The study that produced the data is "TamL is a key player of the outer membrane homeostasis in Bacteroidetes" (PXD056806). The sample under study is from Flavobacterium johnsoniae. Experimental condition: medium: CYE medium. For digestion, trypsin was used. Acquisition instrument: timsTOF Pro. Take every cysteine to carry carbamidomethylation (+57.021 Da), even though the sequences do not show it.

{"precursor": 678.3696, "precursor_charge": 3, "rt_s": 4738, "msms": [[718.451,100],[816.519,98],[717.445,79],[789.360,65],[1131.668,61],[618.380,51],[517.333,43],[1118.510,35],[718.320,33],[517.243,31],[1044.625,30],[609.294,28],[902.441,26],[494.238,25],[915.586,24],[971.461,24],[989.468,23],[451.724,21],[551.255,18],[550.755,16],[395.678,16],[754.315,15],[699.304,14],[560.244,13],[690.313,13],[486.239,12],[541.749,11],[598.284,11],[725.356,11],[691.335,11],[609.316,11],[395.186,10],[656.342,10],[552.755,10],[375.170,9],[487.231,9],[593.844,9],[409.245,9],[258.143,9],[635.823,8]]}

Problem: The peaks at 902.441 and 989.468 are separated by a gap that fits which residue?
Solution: With a residue mass of 87.032, serine (S) matches the gap of 87.027.

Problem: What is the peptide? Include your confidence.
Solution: M(+15.99)QVAASNALSEVVVTSLGIK (0.99)

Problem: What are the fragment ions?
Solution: 258.143 is internal SLG | 375.170 is b3 | 517.243 is b5 | 517.333 is y5 | 618.380 is y6 | 717.445 is y7 | 718.320 is b7 | 725.356 is b8-CH4SO | 789.360 is b8 | 816.519 is y8 | 902.441 is b9 | 915.586 is y9 | 971.461 is b10-H2O | 989.468 is b10 | 1044.625 is y10 | 1118.510 is b11 | 1131.668 is y11

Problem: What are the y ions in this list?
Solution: y5, y6, y7, y8, y9, y10 and y11.

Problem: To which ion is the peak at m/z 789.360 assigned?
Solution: You are looking at b8 at m/z 789.360, which corresponds to the first 8 residues (MQVAASNA), charge 1+.